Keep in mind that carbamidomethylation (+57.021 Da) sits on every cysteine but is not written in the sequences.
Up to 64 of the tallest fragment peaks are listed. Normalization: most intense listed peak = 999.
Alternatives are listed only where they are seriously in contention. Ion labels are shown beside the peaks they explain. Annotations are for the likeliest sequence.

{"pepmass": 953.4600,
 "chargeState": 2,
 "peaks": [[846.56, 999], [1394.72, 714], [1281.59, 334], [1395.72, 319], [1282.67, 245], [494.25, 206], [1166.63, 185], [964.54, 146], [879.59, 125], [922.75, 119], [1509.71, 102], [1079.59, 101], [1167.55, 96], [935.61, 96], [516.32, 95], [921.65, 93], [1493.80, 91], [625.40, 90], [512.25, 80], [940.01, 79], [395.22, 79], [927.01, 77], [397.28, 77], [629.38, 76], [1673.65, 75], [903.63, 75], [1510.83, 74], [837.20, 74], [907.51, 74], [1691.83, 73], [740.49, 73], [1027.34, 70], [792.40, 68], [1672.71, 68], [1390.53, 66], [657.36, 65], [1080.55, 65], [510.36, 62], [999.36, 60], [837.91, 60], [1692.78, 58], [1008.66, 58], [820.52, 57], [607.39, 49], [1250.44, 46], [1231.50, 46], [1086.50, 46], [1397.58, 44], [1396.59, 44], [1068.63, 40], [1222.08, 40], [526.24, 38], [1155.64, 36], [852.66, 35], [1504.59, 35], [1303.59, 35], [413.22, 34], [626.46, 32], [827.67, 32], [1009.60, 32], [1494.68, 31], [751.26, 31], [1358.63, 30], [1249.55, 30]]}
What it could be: unidentified
Neutral mass: 1904.905 Da

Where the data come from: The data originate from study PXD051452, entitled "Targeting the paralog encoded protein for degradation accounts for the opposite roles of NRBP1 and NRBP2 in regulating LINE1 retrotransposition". The sample derives from Homo sapiens. Experimental condition: strain: MCF-7; material: cells; extract: immunoprecipitate, in-gel trypsin digest. Digestion protease: trypsin. Fragment m/z values are accurate only to about 0.5.